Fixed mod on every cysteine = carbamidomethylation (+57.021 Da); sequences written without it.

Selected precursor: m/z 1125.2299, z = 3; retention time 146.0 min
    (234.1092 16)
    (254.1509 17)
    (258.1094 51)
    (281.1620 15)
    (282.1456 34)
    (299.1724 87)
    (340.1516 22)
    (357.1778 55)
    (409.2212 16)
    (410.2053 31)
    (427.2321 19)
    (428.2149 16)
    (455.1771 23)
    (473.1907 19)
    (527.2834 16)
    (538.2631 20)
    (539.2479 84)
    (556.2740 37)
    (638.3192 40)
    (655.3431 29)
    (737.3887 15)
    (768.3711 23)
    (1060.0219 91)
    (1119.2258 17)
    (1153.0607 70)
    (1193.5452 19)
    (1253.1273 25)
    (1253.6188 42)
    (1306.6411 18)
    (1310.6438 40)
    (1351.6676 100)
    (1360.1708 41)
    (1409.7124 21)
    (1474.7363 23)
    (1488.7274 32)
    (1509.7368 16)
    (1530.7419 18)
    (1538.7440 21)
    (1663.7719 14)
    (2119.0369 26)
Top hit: QAVQEVVDSIWPYLQEHPEYFNANILDR
Match confidence: 90%
Mods: none
Theoretical neutral mass: 3372.6415 Da
Error: +7.8 ppm
Intensity explained: 82%
Cleavages seen: 10 of 27
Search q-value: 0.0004
Protein: Glutamate dehydrogenase (NEMVEDRAFT_v1g227888, A7RFX2)
Organism: Nematostella vectensis
Observed mass: 3372.668 Da
Specificity: one end was not made by the enzyme
Residues the ladder does not order: Q1-V3, S9-I10, P12-E16, P18-R28
Fragment ions: 258.1094 internal-QE | 281.1620 b3-H2O | 282.1456 b3-NH3 | 299.1724 b3 | 357.1778 internal-VQE | 409.2212 b4-H2O | 410.2053 b4-NH3 | 427.2321 b4 | 428.2149 internal-AVQE | 538.2631 b5-H2O | 539.2479 b5-NH3 | 556.2740 b5 | 638.3192 b6-NH3 | 655.3431 b6 | 737.3887 b7-NH3 | 768.3711 internal-PYLQEH | 1060.0219 y17^2+ | 1119.2258 p-H2O^3+ | 1153.0607 y18^2+ | 1253.1273 y20^2+ | 1253.6188 y20^2+ M+1 | 1310.6438 y21^2+ | 1351.6676 y11 | 1360.1708 y22^2+ | 1409.7124 y23^2+ | 1488.7274 y12 | 2119.0369 y17

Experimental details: Source species: Nematostella vectensis. Three female polyps per tube frozen in liquid nitrogen, lysed in 8 M urea/400 mM ammonium bicarbonate, centrifuged, BCA assay; 10 µg protein analysed by LC-MS/MS on Q Exactive Plus, label-free quantification, technical triplicates. Experimental condition: material: whole polyps (3 females pooled); strain: North Carolina population; treatment: control (20 °C, normal conditions). Digested with trypsin. Dissociation method: HCD.